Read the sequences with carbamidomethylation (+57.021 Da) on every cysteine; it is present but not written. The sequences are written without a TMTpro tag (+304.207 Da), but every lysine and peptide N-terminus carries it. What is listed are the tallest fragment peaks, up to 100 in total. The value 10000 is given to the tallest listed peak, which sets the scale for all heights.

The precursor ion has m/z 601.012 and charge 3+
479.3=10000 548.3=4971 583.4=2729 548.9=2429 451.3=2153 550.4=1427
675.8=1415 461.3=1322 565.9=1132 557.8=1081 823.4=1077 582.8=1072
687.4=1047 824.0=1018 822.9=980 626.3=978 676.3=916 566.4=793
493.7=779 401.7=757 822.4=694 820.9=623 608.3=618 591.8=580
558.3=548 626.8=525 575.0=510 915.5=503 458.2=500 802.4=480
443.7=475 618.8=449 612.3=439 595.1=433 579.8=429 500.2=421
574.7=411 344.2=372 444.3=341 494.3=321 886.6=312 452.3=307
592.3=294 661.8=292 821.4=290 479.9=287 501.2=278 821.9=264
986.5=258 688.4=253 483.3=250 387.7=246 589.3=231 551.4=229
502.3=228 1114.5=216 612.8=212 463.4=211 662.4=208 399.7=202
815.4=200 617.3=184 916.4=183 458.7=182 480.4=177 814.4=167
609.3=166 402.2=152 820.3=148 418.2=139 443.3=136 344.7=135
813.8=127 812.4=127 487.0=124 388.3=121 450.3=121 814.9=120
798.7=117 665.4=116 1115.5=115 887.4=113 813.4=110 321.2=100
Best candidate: STDGHIAQHVK
Reliability: 99%
Mods: only the fixed ones; Intensity explained: 32%; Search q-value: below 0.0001; Source protein: N-acetylmuramoyl-L-alanine amidase (KY5_7686c, A0A291QMJ0); Protein positions: 334-344; Neutral mass: 1800.014 Da
Peak labels:
- 451.3: y1
- 550.4: y2
- 687.4: y3
- 344.2: y3 2+
- 815.4: y4
- 886.6: y5
- 443.7: y5 2+
- 500.2: y6 2+
- 608.3: b3
- 802.4: b5
- 401.7: b5 2+
- 915.5: b6
- 458.2: b6 2+
- 986.5: b7
- 493.7: b7 2+
- 1114.5: b8
- 557.8: b8 2+
- 626.3: b9 2+
- 675.8: b10 2+
- 548.9: b8-H2O 2+
- 452.3: y1 13C
- 551.4: y2 13C
- 609.3: b3 13C
- 688.4: y3 13C
- 887.4: y5 13C
- 916.4: b6 13C
- 1115.5: b8 13C

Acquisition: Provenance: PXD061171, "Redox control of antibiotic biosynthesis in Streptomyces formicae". Sample: Streptomyces formicae. Sample details: material: whole-cell biomass; medium: SFM agar; time: 5 days growth. Protease used: trypsin. Fragment spectra were generated by CID and measured on Orbitrap Eclipse. MS2 resolution: low (0.5 m/z tolerance).